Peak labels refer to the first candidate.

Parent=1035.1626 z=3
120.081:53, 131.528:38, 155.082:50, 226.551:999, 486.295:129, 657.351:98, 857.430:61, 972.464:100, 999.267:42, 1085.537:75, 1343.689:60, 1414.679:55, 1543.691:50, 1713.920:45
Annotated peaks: imm F at 120.08; y4 at 486.30; y6 at 657.35; y8 at 857.43; y9 at 972.46; y10 at 1085.54; y13 at 1414.68; y14 at 1543.69
Peptide call: QAEEFKPENQIVFEAEEIDAEGNPLEK (fairly confident, 90%)
PTMs: none
Error: -0.3 ppm
Explained intensity: 34%
Bond coverage: 7 of 26
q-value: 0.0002
Source protein: Histidine kinase/HSP90-like ATPase domain-containing protein (FOMPIDRAFT_1022261, S8EHG1)
Precursor neutral mass: 3102.466 Da
Order not fixed by the main ion series: Q1-F13, A15-E17, A20-E21, G22-N23, P24-K27

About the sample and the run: The sample comes from Fomitopsis pinicola. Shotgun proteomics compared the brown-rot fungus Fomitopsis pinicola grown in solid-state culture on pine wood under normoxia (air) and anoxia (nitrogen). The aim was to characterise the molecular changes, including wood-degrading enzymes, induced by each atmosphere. The protease used was trypsin. Tandem mass spectra were obtained on Orbitrap Exploris 480.